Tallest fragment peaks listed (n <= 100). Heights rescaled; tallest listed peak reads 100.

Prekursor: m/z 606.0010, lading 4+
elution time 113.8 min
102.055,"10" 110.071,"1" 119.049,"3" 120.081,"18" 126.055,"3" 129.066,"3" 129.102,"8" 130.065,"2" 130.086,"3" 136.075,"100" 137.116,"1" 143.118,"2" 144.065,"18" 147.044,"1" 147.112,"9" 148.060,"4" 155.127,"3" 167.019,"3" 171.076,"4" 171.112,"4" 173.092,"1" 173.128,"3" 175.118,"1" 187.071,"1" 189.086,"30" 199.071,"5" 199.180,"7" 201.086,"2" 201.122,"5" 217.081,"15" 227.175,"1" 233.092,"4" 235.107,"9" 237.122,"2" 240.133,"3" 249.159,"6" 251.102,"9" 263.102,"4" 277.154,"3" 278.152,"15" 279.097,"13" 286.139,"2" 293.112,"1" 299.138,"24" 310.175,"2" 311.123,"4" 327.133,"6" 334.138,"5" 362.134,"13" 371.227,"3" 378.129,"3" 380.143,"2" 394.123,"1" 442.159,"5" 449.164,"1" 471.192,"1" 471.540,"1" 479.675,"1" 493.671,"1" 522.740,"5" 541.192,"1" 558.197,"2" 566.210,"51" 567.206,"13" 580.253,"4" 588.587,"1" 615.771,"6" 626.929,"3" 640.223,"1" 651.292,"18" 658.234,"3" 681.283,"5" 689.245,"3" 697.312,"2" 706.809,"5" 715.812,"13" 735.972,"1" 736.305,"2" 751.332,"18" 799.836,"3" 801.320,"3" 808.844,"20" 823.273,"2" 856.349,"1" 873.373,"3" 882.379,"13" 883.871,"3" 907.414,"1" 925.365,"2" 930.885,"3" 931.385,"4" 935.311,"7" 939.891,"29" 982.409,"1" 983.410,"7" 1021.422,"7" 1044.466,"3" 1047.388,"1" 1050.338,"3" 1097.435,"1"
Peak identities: 147.11 (y(1) +K), 278.15 (y(2) +M), 907.41 (y(7)), 1044.47 (y(8) +H), 522.74 (y(8)^2), 580.25 (y(9)^2 +D), 615.77 (y(10)^2 +A), 651.29 (y(11)^2 +A), 715.81 (y(12)^2 +E), 751.33 (y(13)^2 +A), 808.84 (y(14)^2 +D), 882.38 (y(15)^2 +F), 588.59 (y(15)^3), 939.89 (y(16)^2 +D), 626.93 (y(16)^3), 1021.42 (y(17)^2 +Y), 681.28 (y(17)^3), 217.08 (b(2) +DT), 380.14 (b(3) +Y), 658.23 (b(5) +YD), 129.10 (y(1)-18), 130.09 (y(1)-17), 706.81 (y(12)-18^2), 799.84 (y(14)-18^2), 873.37 (y(15)-18^2), 930.89 (y(16)-18^2), 931.39 (y(16)-17^2), 199.07 (b(2)-18), 362.13 (b(3)-18), 640.22 (b(5)-18), 189.09 (a(2)), 173.09 (AE-28 internal), 187.07 (DA internal), 201.09 (AE internal), 235.11 (DF-28 internal), 251.10 (YD-28 internal), 263.10 (DF internal), 279.10 (YD internal), 299.14 (YY-28 internal), 327.13 (YY internal), 334.14 (FDA internal), 378.13 (DFD internal), 442.16 (YYD internal), 449.16 (DFDA internal), 541.19 (YDFD internal), 102.06 (E immonium), 110.07 (H immonium), 120.08 (F immonium), 136.08 (Y immonium)
Proposed sequence: DTYYDFDAEAADHKQEEDMK
Est. probability: 99%
Theoretical neutral mass: 2419.9751 Da
Explained intensity: 70%
Protein's organism: Homo sapiens
Precursor neutral mass: 2419.975 Da

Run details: Source species: Homo sapiens. Sample conditions: material: cells; strain: 143B.TK- and its rho0 derivative (mixed); method: SILAC labelling, Q Exactive; silac mix: rho0 cells versus parental 143B.TK- cells; fraction: pH 4. The digestion used trypsin. Fragmentation = HCD.